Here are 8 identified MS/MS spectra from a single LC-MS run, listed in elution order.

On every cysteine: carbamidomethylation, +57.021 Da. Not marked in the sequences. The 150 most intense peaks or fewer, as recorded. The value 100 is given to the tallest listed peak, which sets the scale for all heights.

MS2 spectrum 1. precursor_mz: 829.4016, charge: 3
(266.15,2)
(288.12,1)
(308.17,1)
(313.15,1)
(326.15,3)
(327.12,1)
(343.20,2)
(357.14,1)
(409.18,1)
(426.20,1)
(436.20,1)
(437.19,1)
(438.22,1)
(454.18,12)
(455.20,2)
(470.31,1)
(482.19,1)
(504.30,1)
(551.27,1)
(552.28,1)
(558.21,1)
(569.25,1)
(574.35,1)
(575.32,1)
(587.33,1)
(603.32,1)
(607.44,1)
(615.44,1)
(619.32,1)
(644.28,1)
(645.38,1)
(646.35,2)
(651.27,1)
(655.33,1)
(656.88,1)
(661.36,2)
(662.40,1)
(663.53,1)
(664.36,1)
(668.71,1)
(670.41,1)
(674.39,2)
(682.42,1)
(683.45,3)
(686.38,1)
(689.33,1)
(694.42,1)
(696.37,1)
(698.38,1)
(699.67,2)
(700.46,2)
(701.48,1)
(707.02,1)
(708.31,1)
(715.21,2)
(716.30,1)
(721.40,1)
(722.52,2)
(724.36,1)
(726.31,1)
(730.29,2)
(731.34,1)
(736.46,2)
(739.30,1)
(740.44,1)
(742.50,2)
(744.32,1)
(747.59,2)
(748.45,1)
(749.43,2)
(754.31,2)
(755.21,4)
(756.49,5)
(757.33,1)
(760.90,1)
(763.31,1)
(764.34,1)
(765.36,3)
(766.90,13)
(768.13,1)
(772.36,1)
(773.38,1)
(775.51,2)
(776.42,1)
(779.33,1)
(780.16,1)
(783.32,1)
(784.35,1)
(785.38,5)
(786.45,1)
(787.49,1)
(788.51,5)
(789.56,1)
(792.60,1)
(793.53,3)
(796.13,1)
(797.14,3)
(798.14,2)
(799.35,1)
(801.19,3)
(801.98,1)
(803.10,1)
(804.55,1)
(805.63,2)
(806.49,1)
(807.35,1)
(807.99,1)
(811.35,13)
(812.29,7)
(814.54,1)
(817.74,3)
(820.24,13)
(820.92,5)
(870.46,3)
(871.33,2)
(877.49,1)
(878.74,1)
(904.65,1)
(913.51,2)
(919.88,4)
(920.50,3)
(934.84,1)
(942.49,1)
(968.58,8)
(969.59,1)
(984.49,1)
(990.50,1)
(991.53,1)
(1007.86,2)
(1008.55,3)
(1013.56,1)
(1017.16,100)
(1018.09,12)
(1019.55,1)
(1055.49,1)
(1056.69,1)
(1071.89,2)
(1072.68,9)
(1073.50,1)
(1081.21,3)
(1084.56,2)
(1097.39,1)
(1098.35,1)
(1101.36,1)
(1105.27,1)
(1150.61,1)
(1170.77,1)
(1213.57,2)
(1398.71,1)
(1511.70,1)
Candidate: MGHQPPPPTQQHCITDNSLSLK [0.99]
Precursor error: -0.5 ppm | Share of listed intensity explained: 38% | Backbone bonds with an ion: 6 of 21 | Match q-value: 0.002 | Neutral mass: 2485.183 Da
Explained peaks:
661.36	y6
919.88	y16^2
968.58	y17^2
1017.16	y18^2
1081.21	y19^2
766.90	y20^3
326.15	b3
454.18	b4
455.20	b4 M+1
662.40	y6 M+1

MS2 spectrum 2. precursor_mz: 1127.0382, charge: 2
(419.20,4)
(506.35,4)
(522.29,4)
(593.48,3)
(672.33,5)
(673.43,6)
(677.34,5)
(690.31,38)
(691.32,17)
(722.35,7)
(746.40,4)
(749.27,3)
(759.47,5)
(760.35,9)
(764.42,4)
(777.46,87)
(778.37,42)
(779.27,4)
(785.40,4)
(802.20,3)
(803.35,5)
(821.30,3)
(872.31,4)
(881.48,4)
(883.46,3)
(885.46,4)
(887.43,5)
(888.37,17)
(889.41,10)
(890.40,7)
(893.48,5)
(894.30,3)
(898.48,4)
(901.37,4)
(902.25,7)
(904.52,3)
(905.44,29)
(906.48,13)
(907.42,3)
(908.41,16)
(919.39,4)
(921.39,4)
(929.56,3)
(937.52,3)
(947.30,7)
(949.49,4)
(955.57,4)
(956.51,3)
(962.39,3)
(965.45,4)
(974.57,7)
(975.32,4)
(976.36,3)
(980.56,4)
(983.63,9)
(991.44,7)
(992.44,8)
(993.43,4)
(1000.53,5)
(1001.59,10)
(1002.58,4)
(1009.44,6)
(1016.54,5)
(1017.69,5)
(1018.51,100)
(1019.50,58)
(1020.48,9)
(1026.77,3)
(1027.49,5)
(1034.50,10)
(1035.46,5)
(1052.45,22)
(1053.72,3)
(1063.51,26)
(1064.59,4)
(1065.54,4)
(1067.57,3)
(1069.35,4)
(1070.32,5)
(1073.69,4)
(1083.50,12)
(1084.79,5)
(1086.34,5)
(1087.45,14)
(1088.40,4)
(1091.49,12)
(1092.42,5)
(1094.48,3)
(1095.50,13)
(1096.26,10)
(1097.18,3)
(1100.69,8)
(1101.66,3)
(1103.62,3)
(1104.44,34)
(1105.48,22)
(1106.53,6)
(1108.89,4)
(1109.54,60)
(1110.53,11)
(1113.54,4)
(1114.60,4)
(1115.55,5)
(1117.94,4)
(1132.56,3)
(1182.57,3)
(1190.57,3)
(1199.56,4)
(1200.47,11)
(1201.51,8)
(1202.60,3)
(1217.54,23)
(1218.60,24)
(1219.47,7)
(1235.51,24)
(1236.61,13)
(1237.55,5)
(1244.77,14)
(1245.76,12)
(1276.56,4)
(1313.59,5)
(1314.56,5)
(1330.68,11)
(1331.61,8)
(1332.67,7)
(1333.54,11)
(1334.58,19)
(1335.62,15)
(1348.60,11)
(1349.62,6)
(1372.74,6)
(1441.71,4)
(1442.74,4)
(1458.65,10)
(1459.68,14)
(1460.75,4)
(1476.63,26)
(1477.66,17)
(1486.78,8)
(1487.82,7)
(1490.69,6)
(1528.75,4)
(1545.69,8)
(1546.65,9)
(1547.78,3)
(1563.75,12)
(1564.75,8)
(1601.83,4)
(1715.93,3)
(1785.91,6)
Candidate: EASYSNDNQIILQSPSSNGTK [0.99]
Precursor error: +2.7 ppm | Share of listed intensity explained: 55% | Backbone bonds with an ion: 12 of 20 | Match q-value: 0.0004 | Neutral mass: 2252.062 Da
Explained peaks:
419.20	y4
506.35	y5
690.31	y7
777.46	y8
905.44	y9
1018.51	y10
1244.77	y12
1372.74	y13
1486.78	y14
1601.83	y15
1715.93	y16
983.63	y18^2
1009.44	b9
1235.51	b11
1348.60	b12
1476.63	b13
1563.75	b14
672.33	y7-H2O
760.35	y8-NH3
887.43	y9-H2O
888.37	y9-NH3
1000.53	y10-H2O
1113.54	y11-H2O
749.27	b7-H2O
991.44	b9-H2O
992.44	b9-NH3
1104.44	b10-H2O
1217.54	b11-H2O
1218.60	b11-NH3
1330.68	b12-H2O
1458.65	b13-H2O
1459.68	b13-NH3
1545.69	b14-H2O
1546.65	b14-NH3
1094.48	a10
691.32	y7 M+1
778.37	y8 M+1
889.41	y9-NH3 M+1
906.48	y9 M+1
993.43	b9-NH3 M+1
1019.50	y10 M+1
1219.47	b11-NH3 M+1
1236.61	b11 M+1
1245.76	y12 M+1
1349.62	b12 M+1
1460.75	b13-NH3 M+1
1477.66	b13 M+1
1487.82	y14 M+1
1547.78	b14-NH3 M+1
1564.75	b14 M+1

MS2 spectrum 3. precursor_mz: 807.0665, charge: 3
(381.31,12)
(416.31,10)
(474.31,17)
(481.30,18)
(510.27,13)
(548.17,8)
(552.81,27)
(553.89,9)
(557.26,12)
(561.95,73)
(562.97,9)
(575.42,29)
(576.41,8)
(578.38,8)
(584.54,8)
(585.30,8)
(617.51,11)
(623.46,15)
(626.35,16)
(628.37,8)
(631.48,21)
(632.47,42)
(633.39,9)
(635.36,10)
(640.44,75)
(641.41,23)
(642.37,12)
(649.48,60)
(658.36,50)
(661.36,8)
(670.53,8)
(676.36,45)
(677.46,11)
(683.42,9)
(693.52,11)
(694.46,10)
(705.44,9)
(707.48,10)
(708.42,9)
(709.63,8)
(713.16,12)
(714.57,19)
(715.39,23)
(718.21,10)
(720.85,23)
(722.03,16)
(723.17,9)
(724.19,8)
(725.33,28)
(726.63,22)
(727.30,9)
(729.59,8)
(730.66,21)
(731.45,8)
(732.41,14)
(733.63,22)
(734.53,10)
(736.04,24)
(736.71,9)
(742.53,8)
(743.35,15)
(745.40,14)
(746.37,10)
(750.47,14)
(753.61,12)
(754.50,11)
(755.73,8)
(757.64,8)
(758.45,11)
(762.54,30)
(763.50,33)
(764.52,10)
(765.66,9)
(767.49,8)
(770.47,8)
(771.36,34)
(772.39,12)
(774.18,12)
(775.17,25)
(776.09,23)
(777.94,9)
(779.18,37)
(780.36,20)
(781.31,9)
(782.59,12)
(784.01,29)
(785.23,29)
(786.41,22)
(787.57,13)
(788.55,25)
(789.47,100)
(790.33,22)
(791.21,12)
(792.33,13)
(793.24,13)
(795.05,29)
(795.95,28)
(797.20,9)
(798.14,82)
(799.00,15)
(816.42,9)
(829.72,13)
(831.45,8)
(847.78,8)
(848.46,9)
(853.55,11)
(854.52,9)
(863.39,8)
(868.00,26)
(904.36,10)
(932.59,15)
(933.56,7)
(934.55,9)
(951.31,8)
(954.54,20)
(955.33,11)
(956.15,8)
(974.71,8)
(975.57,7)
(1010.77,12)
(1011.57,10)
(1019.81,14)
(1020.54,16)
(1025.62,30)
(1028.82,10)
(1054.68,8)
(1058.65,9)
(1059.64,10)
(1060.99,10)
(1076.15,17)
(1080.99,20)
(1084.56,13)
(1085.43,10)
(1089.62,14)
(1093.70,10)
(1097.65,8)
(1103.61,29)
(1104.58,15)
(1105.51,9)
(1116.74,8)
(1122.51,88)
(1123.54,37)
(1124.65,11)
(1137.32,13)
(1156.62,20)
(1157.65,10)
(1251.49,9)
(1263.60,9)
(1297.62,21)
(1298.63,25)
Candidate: LHLTSPITM(+15.99)GTEPATQNTEFSK [0.99]
Precursor error: +1.6 ppm | Share of listed intensity explained: 27% | Backbone bonds with an ion: 15 of 21 | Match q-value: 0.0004 | Neutral mass: 2418.178 Da
Explained peaks:
381.31	y3
510.27	y4
725.33	y6
853.55	y7
954.54	y8
1025.62	y9
1122.51	y10
561.95	y10^2
626.35	y11^2
705.44	y13^2
779.18	y14^2
829.72	y15^2
934.55	y17^2
1028.82	y19^2
762.54	b7
863.39	b8
1010.77	b9
1297.62	b12
733.63	b14^2
784.01	b15^2
1093.70	b20^2
1137.32	b21^2
640.44	b12-H2O^2
649.48	b6 or b12^2
1011.57	b9 M+1
1123.54	y10 M+1

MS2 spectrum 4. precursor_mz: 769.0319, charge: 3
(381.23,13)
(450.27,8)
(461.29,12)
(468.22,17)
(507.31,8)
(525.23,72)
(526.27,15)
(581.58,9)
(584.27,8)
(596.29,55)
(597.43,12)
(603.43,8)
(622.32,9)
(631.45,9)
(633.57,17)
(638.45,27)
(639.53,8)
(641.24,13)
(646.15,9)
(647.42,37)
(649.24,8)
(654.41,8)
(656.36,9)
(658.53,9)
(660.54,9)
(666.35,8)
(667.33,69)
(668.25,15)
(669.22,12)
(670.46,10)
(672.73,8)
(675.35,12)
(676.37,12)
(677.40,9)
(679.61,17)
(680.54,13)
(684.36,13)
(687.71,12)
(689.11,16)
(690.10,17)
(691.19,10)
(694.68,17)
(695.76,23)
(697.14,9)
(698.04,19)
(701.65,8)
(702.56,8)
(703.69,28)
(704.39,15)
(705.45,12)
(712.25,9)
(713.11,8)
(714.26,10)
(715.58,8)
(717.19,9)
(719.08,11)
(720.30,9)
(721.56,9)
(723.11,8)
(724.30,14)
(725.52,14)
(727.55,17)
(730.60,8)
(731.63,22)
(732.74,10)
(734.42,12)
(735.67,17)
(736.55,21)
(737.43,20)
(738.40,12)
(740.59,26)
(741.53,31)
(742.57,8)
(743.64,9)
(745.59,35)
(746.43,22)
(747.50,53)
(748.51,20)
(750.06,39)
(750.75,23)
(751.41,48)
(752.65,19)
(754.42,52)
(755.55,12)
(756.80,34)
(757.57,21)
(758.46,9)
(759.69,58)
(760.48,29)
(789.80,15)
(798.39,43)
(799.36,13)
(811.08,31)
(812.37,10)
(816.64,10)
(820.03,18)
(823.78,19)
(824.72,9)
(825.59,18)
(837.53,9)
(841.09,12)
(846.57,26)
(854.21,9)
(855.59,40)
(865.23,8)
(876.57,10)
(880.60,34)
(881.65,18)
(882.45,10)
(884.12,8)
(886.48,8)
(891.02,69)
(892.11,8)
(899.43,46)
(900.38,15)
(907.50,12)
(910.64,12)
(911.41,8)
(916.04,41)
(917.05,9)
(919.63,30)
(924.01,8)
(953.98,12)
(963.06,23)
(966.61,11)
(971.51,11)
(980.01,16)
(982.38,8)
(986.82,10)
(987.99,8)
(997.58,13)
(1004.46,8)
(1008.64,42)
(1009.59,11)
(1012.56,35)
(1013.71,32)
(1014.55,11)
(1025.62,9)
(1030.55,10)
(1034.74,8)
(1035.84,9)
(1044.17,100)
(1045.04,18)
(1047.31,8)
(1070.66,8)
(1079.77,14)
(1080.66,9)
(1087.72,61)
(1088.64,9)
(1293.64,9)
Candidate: MSAGQALDHPWVITMAAGSSM(+15.99)K [0.99]
Precursor error: +1.6 ppm | Share of listed intensity explained: 40% | Backbone bonds with an ion: 15 of 21 | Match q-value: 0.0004 | Neutral mass: 2304.074 Da
Explained peaks:
381.23	y3
468.22	y4
525.23	y5
596.29	y6
667.33	y7
798.39	y8
899.43	y9
1012.56	y10
698.04	y13^2
880.60	y16^2
916.04	y17^2
980.01	y18^2
1008.64	y19^2
672.73	y19^3
1044.17	y20^2
1087.72	y21^2
1293.64	b12
647.42	b12^2
754.42	b14^2
820.03	b15^2
855.59	b16^2
891.02	b17^2
919.63	b18^2
963.06	b19^2
745.59	b14-H2O^2
811.08	b15-H2O^2
450.27	y4-H2O or y9^2
526.27	y5 M+1
597.43	y6 M+1
668.25	y7 M+1
799.36	y8 M+1
900.38	y9 M+1

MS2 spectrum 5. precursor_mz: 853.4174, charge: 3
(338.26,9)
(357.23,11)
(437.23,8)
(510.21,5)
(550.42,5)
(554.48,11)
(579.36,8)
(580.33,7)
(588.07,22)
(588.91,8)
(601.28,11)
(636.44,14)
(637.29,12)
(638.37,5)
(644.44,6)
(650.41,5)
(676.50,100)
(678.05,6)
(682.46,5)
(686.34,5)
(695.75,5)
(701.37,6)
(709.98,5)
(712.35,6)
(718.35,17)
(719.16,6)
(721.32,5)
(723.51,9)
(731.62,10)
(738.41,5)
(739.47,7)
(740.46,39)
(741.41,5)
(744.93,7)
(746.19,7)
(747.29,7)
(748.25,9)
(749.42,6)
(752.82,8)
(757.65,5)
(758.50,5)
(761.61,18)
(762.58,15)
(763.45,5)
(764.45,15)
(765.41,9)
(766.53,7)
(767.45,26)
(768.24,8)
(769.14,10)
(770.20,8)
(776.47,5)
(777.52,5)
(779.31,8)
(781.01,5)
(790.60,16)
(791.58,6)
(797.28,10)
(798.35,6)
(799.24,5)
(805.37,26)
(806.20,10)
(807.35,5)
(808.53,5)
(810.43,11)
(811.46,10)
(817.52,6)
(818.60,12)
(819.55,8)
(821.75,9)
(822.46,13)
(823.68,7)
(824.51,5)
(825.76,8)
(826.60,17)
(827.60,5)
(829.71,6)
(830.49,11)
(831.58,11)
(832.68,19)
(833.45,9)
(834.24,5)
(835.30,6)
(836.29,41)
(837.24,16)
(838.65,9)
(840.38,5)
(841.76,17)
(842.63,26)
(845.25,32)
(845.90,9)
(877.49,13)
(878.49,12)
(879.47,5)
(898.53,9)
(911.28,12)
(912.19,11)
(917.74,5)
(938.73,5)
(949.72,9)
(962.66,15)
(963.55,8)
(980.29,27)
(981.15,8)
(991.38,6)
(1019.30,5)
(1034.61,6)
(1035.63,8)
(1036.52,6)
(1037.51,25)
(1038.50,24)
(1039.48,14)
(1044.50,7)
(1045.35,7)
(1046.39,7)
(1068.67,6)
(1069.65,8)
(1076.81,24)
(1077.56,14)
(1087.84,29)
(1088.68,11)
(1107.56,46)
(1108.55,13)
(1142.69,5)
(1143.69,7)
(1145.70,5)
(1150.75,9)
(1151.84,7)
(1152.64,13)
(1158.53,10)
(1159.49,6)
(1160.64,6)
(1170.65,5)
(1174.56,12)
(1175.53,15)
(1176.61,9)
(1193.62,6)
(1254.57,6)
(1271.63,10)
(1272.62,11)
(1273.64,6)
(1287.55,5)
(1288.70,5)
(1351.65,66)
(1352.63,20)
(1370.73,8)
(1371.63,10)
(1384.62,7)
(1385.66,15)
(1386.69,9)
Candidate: AGQESQHCFLLLHCLQGGVFTR [0.99]
Precursor error: -0.6 ppm | Share of listed intensity explained: 11% | Backbone bonds with an ion: 9 of 21 | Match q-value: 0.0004 | Neutral mass: 2557.230 Da
Explained peaks:
579.36	y5
764.45	y7
877.49	y8
1037.51	y9
1174.56	y10
1287.55	y11
644.44	y11^2
911.28	y15^2
601.28	b6
738.41	b7
1158.53	b10
1271.63	b11
1384.62	b12
761.61	b13^2
636.44	y6 or b11^2
765.41	y7 M+1
1159.49	b10 M+1
1288.70	y11 M+1

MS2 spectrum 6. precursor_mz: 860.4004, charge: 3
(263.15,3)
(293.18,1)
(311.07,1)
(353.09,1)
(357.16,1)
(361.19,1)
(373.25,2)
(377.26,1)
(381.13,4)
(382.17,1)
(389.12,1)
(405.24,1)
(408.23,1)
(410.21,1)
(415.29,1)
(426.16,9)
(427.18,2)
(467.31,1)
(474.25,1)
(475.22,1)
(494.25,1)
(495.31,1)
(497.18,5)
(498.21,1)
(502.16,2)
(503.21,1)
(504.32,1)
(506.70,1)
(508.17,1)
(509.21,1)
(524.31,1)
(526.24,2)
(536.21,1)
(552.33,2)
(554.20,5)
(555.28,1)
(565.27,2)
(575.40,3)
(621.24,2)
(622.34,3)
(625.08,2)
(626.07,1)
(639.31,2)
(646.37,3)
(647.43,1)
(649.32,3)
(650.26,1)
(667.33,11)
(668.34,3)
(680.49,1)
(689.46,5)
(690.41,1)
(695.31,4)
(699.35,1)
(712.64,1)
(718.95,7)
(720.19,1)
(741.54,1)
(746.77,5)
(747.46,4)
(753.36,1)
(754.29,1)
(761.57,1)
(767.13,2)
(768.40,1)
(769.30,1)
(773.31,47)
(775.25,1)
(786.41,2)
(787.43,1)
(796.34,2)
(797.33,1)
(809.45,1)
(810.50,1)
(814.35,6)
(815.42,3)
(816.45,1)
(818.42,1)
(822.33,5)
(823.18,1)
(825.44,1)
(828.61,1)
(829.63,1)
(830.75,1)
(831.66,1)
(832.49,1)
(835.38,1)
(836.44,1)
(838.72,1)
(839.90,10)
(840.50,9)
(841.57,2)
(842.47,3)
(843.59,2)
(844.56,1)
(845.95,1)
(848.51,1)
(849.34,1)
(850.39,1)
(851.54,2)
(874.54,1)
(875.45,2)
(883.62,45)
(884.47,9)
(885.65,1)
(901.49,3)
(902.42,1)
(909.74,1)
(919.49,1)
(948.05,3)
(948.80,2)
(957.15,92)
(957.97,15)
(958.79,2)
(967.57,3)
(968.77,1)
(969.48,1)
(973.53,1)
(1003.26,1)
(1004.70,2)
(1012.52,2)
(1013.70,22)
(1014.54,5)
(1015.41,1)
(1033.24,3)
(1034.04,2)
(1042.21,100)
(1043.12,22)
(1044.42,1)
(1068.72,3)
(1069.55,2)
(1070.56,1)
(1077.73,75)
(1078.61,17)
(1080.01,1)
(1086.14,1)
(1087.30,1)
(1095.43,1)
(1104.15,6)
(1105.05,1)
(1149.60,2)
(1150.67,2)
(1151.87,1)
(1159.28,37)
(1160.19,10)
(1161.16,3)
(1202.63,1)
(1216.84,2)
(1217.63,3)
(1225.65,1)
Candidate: DFYAGLFSWDEVHHNDASDLLK [0.99]
Precursor error: +1.1 ppm | Share of listed intensity explained: 69% | Backbone bonds with an ion: 14 of 21 | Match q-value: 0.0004 | Neutral mass: 2578.179 Da
Explained peaks:
646.37	y6
875.45	y8
1012.52	y9
1149.60	y10
689.46	y12^2
746.77	y13^2
839.90	y14^2
883.62	y15^2
957.15	y16^2
1013.70	y17^2
1042.21	y18^2
1077.73	y19^2
1159.28	y20^2
773.31	y20^3
263.15	b2
426.16	b3
497.18	b4
554.20	b5
667.33	b6
814.35	b7
901.49	b8
967.57	b16^2
1104.15	b19^2
649.32	b6-H2O
796.34	b7-H2O
427.18	b3 M+1
498.21	b4 M+1
555.28	b5 M+1
647.43	y6 M+1
650.26	b6-H2O M+1
668.34	b6 M+1
797.33	b7-H2O M+1
815.42	b7 M+1
902.42	b8 M+1

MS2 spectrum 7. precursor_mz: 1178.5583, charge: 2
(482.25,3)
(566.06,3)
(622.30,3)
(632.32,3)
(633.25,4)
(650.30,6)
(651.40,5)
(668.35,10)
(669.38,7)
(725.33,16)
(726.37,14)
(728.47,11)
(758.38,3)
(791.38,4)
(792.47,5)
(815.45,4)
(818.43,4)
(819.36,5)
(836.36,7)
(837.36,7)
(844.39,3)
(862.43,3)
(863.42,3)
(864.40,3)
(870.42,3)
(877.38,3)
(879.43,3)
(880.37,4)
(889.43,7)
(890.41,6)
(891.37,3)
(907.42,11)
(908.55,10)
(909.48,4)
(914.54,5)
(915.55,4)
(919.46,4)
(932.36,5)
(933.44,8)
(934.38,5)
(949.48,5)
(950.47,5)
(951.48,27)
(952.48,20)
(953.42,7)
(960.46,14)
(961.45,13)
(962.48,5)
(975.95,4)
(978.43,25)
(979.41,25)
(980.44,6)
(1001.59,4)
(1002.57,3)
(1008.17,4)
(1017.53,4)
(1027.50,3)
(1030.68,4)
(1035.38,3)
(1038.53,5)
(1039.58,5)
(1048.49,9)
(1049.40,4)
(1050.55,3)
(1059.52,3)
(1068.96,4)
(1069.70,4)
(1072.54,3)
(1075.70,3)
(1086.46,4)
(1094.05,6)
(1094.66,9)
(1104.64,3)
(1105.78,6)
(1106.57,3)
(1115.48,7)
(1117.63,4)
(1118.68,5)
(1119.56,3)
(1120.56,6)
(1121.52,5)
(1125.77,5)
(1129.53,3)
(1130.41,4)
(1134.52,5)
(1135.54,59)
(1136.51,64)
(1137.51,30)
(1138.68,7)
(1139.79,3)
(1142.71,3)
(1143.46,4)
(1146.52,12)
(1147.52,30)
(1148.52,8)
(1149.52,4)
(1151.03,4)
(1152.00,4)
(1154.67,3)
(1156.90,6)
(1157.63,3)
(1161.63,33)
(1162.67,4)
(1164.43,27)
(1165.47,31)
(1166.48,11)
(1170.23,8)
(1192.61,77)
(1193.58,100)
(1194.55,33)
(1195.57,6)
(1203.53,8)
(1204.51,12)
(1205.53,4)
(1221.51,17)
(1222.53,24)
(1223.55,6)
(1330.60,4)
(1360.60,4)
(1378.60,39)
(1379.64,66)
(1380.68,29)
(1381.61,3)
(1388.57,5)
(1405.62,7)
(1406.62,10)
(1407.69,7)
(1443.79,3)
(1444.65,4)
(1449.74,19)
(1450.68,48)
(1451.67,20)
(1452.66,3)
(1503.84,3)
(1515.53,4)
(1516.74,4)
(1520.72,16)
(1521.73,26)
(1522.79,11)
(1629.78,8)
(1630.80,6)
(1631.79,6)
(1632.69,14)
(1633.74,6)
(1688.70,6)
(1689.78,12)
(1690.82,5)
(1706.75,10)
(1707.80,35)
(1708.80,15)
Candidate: YGWSGVWAAWGPSPEGPPETPK [0.99]
Precursor error: +2.6 ppm | Share of listed intensity explained: 34% | Backbone bonds with an ion: 10 of 21 | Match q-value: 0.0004 | Neutral mass: 2355.102 Da
Explained peaks:
668.35	y6
725.33	y7
951.48	y9
1038.53	y10
1135.54	y11
1192.61	y12
1378.60	y13
1449.74	y14
1520.72	y15
1706.75	y16
907.42	b8
978.43	b9
1164.43	b10
1221.51	b11
1405.62	b13
1688.70	b16
933.44	y9-H2O
1117.63	y11-H2O
1360.60	y13-H2O
1689.78	y16-NH3
632.32	b6-H2O
818.43	b7-H2O
889.43	b8-H2O
960.46	b9-H2O
1146.52	b10-H2O
1203.53	b11-H2O
622.30	a6
879.43	a8
950.47	a9
1136.51	a10
952.48	y9 M+1
1690.82	y16-NH3 M+1

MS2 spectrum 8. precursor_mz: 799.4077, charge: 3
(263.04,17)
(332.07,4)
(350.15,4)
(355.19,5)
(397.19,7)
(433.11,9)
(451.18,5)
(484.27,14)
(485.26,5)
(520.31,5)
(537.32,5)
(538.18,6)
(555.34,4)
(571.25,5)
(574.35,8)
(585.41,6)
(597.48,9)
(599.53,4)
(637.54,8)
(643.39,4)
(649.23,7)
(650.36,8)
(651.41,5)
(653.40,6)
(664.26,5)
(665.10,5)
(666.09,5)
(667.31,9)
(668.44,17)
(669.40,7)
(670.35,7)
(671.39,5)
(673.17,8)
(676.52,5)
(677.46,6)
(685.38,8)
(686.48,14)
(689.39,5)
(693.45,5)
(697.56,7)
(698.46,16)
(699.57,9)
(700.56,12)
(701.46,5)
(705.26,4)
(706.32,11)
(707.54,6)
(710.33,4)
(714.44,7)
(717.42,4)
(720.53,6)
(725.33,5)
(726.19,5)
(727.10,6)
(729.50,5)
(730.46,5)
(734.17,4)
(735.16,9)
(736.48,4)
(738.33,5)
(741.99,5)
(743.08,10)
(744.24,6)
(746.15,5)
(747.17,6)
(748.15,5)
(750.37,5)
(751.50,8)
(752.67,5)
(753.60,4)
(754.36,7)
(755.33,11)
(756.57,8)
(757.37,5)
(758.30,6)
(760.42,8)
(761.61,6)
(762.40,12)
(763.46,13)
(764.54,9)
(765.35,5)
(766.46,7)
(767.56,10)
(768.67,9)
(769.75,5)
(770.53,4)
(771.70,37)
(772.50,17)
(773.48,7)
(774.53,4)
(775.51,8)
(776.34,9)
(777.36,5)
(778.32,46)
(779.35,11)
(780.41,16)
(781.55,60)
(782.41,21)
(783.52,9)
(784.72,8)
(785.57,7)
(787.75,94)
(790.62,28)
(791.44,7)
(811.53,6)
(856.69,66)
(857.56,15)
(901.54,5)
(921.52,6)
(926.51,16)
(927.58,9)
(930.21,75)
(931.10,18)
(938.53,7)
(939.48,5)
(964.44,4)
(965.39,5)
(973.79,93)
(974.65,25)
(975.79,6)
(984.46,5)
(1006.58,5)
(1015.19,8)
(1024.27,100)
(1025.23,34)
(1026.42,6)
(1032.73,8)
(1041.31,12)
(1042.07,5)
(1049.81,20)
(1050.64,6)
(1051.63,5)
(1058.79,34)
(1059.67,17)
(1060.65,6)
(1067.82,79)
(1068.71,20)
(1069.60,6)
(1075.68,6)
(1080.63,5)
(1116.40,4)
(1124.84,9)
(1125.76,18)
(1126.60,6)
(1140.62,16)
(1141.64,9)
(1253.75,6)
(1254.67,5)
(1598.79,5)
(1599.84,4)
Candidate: M(+15.99)DSTSFLPTFLDVDLTISHIK [0.99]
Precursor error: +1.3 ppm | Share of listed intensity explained: 39% | Backbone bonds with an ion: 17 of 20 | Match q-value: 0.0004 | Neutral mass: 2395.201 Da
Explained peaks:
397.19	y3
484.27	y4
597.48	y5
698.46	y6
811.53	y7
926.51	y8
1140.62	y10
1253.75	y11
751.50	y13^2
1598.79	y14
856.69	y15^2
930.21	y16^2
973.79	y17^2
1024.27	y18^2
1067.82	y19^2
263.04	b2
350.15	b3
451.18	b4
538.18	b5
685.38	b6
686.48	b12^2
1125.76	b20^2
1058.79	y19-H2O^2
332.07	b3-H2O
433.11	b4-H2O
667.31	b6-H2O
780.41	b7-H2O
485.26	y4 M+1
699.57	y6 M+1
927.58	y8 M+1
1141.64	y10 M+1
1254.67	y11 M+1
1599.84	y14 M+1

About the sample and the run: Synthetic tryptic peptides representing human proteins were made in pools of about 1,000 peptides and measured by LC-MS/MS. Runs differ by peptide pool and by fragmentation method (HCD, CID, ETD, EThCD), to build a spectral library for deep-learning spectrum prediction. The sample: run type: standard; material: synthetic tryptic peptide pool. Fragmentation: CID; instrument: Orbitrap Fusion ETD. Fragments were measured at unit resolution, so match them within 0.5 m/z. Sample: chemically synthesised peptides.